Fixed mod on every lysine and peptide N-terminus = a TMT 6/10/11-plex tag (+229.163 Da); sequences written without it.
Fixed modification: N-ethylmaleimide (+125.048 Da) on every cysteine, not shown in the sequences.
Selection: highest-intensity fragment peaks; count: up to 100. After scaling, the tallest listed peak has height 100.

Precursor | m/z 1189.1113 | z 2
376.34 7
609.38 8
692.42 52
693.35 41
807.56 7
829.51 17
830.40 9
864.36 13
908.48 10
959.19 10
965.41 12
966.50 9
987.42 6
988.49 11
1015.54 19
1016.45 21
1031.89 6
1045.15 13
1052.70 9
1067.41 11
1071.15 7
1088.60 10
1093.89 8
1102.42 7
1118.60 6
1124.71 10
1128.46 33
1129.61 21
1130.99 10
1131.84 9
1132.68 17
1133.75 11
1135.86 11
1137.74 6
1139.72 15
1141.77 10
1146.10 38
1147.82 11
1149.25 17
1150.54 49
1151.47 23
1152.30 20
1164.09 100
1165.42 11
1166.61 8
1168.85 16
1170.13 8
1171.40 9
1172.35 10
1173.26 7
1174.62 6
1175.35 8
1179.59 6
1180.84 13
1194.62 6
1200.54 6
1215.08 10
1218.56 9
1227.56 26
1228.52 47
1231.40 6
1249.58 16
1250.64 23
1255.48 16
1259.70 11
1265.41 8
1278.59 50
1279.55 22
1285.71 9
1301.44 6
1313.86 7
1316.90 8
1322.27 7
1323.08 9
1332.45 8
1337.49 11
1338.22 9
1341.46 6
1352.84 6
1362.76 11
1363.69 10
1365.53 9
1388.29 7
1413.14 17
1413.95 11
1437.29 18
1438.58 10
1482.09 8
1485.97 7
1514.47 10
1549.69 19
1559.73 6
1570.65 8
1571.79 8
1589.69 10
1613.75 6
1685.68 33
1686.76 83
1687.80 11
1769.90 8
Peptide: TFMGYWIVGQTGN(+0.98)GMQK, very high
PTMs: deamidation on N13
Formula: C102[13C]8H167N23[15N]2O29S2
Precursor error: +2.9 ppm
Explained intensity: 27%
Backbone bonds with an ion: 10 of 16
From protein: von Willebrand factor A domain-containing protein 8 (Vwa8, Q8CC88)
Organism: Mus musculus
Precursor neutral mass: 2376.208 Da
Stretches of unproven order: T1-M3, G4-Y5, G9-Q10, G14-Q16
Ion assignments:
- y4, 692.42
- y9, 1150.54
- b7, 1128.46
- b13, 1685.68
- b8, 1227.56
- y9 isotope, 1151.47
- b7 isotope, 1129.61
- b6, 1015.54
- b5, 829.51
- y10, 1249.58
- y6, 864.36
- y7, 965.41
- y11, 1362.76
- y11 isotope, 1363.69
- y7 isotope, 966.50
- b5 isotope, 830.40
- b3, 609.38
- b12, 1570.65
- b12 isotope, 1571.79
- y1, 376.34
- y5, 807.56
- a6, 987.42

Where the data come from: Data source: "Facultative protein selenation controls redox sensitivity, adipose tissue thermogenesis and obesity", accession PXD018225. Biological source: Mus musculus. The sample was digested using trypsin. Instrument used: LTQ Orbitrap Velos. Fragmentation used: CID. MS2 resolution: low (0.5 m/z tolerance).